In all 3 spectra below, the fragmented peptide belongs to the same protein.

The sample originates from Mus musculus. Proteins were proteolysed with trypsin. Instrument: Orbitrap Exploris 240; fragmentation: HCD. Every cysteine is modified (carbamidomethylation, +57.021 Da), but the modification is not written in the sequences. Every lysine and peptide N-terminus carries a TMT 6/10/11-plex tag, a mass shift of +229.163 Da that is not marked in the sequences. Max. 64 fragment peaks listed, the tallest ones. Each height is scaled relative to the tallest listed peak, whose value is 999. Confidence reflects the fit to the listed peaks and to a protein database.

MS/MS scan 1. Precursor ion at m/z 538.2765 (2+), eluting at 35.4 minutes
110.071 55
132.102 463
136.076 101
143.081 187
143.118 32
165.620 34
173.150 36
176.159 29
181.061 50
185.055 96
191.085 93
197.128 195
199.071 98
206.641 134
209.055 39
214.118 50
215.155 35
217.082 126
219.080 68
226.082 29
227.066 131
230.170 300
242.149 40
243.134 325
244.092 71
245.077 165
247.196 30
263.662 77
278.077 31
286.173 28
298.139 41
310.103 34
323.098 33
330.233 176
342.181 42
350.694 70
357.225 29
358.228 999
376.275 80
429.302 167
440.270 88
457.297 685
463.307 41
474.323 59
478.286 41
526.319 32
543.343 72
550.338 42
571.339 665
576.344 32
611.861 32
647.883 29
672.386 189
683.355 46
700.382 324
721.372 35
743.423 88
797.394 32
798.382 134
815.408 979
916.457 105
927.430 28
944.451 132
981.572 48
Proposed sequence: QVNEDEL, 99%
Marked peaks: b1 at 358.228 | b5 at 815.408 | b2 at 457.297 | b3 at 571.339 | y1 at 132.102 | y2-H2O at 243.134 | b4 at 700.382 | intact tag at 230.170 | a4 at 672.386 | a1 at 330.233 | a2 at 429.302 | internal-ED at 245.077 | b5-NH3 at 798.382 | b6 at 944.451 | internal-ED-H2O at 227.066 | internal-ED-CO at 217.082 | a6 at 916.457 | b2-NH3 at 440.270 | a3 at 543.343 | internal-NE at 244.092 | internal-VN at 214.118 | b4-NH3 at 683.355 | b5-H2O at 797.394 | internal-NE-H2O at 226.082 | b6-NH3 at 927.430

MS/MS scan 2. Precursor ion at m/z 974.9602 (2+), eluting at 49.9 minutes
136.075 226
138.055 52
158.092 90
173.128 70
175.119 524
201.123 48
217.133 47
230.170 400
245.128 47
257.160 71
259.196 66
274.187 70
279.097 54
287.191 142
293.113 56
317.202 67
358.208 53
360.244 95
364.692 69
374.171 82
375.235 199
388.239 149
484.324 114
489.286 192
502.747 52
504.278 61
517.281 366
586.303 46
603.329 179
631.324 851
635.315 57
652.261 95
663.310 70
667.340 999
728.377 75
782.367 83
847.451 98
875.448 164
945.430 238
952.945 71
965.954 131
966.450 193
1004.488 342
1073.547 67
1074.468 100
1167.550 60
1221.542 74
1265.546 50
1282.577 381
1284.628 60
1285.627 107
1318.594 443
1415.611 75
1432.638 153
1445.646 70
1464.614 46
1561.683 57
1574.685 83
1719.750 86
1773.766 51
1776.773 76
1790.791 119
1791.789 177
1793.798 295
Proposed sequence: GTENPFEYDYETVR, 99%
Marked peaks: y5 at 667.340 | b4 at 631.324 | y1 at 175.119 | y10 at 1318.594 | intact tag at 230.170 | b9 at 1282.577 | b3 at 517.281 | b7 at 1004.488 | y7 at 945.430 | Y immonium at 136.075 | y3 at 375.235 | precursor-NH3^2+ at 966.450 | a3 at 489.286 | a4 at 603.329 | b6 at 875.448 | y11 at 1432.638 | b2 at 388.239 | b1 at 287.191 | precursor-H2O^2+ at 965.954 | y8 at 1074.468 | a6 at 847.451 | internal-PFEYD at 652.261 | a2 at 360.244 | y1-NH3 at 158.092 | y6 at 782.367 | b11 at 1574.685 | internal-PFE at 374.171 | b5 at 728.377 | y11-NH3 at 1415.611 | y9 at 1221.542 | y2-NH3 at 257.160 | y2 at 274.187 | b10 at 1445.646 | internal-TV-CO at 173.128 | a1 at 259.196 | y4 at 504.278 | b8 at 1167.550 | y12 at 1561.683 | internal-EY at 293.113 | internal-YD at 279.097 | y3-NH3 at 358.208 | b9-NH3 at 1265.546 | internal-TV at 201.123 | internal-PF at 245.128 | internal-PF-CO at 217.133

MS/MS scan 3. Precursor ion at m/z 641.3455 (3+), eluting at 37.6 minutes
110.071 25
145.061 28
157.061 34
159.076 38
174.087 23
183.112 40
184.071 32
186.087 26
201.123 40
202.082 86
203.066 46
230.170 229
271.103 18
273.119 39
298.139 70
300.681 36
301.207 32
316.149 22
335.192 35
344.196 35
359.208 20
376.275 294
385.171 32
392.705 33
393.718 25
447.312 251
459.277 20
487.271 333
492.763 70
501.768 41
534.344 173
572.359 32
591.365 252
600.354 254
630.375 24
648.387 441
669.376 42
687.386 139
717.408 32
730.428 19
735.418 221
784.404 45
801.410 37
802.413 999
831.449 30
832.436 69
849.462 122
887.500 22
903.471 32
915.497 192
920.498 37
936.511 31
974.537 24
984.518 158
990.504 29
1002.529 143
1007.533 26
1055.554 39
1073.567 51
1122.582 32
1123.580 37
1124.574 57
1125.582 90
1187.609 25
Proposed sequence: AGEISDLSANSGGSAK, 99%
Marked peaks: b6 at 802.413 | y5 at 648.387 | b3 at 487.271 | y1 at 376.275 | b4 at 600.354 | y4 at 591.365 | y2 at 447.312 | intact tag at 230.170 | y6 at 735.418 | b7 at 915.497 | y3 at 534.344 | b8-H2O at 984.518 | b8 at 1002.529 | b5 at 687.386 | y7 at 849.462 | internal-NS at 202.082 | internal-ISD-H2O at 298.139 | y7-NH3 at 832.436 | b9 at 1073.567 | internal-SD at 203.066 | b6-H2O at 784.404 | b5-H2O at 669.376 | internal-IS at 201.123 | internal-IS-H2O at 183.112 | b9-H2O at 1055.554 | internal-SAN at 273.119 | internal-SA at 159.076 | y8 at 920.498 | b1 at 301.207 | internal-NS-H2O at 184.071 | y8-NH3 at 903.471 | a4 at 572.359 | y6-H2O at 717.408 | y7-H2O at 831.449 | y9-NH3 at 990.504 | internal-SG at 145.061 | y9 at 1007.533 | internal-AN at 186.087 | b10 at 1187.609 | a8 at 974.537 | y5-H2O at 630.375 | internal-NS-CO at 174.087 | internal-ISD at 316.149 | a7 at 887.500 | a3 at 459.277 | y6-H2O^2+ at 359.208

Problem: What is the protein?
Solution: Sodium/potassium-transporting ATPase subunit gamma (Fxyd2, Q04646).

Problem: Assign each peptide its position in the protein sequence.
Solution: AGEISDLSANSGGSAK (2-17), GTENPFEYDYETVR (18-31), QVNEDEL (64-70).

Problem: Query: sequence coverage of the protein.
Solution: 37/70 residues (53%).